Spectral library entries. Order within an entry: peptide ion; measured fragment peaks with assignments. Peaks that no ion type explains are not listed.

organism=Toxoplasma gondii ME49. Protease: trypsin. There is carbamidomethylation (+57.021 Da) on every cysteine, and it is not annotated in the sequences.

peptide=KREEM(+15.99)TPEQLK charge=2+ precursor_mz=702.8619
670.864;1000 = prec-64(2+)
693.857;173 = prec-18(2+)
694.346;167 = prec-17(2+)
629.804;146 = b10(2+)
573.268;113 = b9(2+)
1145.528;83 = b9
260.196;73 = y2
614.351;66 = y5
1017.469;65 = b8
1258.608;63 = b10
638.814;59 = y10(2+)
147.113;58 = y1
791.372;50 = b6
388.251;48 = y3
564.264;32 = b9-18(2+)
773.361;29 = b6-18
1081.528;27 = b9-64
1194.611;23 = b10-64
371.228;23 = y3-17
543.282;22 = b4
953.469;20 = b8-64
355.161;19 = internal PEQ
1276.612;18 = y10
690.325;16 = b5
1230.612;13 = a10
370.245;13 = y3-18
621.302;13 = b10-17(2+)
564.753;12 = b9-17(2+)
763.377;12 = a6
630.295;12 = y10-17(2+)
509.238;12 = b8(2+)
285.204;12 = b2
Estimated probability: 99%

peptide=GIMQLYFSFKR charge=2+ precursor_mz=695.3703
847.446;1000 = y6
960.530;867 = y7
610.317;561 = y9(2+)
1088.587;439 = y8
175.116;405 = y1
1219.631;300 = y9
302.149;181 = b3
171.113;177 = b2
1071.563;140 = y8-17
535.795;110 = y8-18(2+)
430.214;93 = b4
Estimated probability: 99%

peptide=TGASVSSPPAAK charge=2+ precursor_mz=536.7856
657.358;1000 = y7
527.781;593 = prec-18(2+)
483.293;556 = y5
756.426;497 = y8
843.458;418 = y9
159.076;395 = b2
299.135;340 = b4-18
230.114;252 = b3
317.146;196 = b4
570.325;190 = y6
914.494;164 = y10
528.274;153 = prec-17(2+)
187.108;128 = internal SV
185.092;114 = internal SP
398.204;103 = b5-18
159.113;94 = internal SV-28
240.135;91 = internal PAA
147.113;78 = y1
353.181;58 = internal SPPA
386.240;57 = y4
Estimated probability: 99%